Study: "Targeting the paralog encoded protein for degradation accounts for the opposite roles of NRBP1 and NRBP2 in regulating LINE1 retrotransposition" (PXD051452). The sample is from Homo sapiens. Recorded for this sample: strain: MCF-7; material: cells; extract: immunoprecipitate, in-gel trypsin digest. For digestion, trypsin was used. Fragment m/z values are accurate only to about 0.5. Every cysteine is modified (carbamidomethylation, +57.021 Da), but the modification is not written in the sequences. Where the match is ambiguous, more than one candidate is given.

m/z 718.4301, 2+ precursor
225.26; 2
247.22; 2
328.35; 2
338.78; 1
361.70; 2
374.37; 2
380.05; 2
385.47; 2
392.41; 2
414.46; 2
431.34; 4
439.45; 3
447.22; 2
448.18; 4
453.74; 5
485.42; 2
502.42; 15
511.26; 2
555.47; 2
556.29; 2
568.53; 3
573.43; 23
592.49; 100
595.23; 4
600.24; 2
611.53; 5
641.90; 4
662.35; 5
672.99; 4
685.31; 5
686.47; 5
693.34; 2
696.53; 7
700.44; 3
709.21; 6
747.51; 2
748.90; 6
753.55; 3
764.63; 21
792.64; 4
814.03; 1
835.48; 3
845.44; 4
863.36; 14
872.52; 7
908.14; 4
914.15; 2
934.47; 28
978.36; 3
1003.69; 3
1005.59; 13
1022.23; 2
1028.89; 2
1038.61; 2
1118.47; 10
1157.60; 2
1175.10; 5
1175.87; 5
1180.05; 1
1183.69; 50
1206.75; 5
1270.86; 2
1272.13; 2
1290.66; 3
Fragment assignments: 225.26 a2; 431.34 y4; 502.42 y5; 555.47 y6-H2O; 556.29 y6-NH3; 573.43 y6; 592.49 y12++; 693.34 b6; 764.63 b7; 845.44 b8-H2O; 863.36 b8; 872.52 y9; 934.47 b9; 1005.59 b10; 1118.47 b11; 1157.60 b12-H2O; 1183.69 y12
Top candidate: [+26.0157]-ILPTLEAVAALGNK
Confidence in the match: 0.85
PTMs: an acetaldehyde adduct on the N-terminus
Calculated monoisotopic mass: 1434.8446 Da
Precursor error: +0.7 ppm
Explained intensity: 67%
Bond coverage: 8 of 13
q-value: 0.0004
Protein: Interleukin enhancer-binding factor 2 (ILF2, Q12905)
Location: 128-141
Precursor neutral mass: 1434.846 Da
Order not shown by the fragments: I1-L2, P3-L5, G12-K14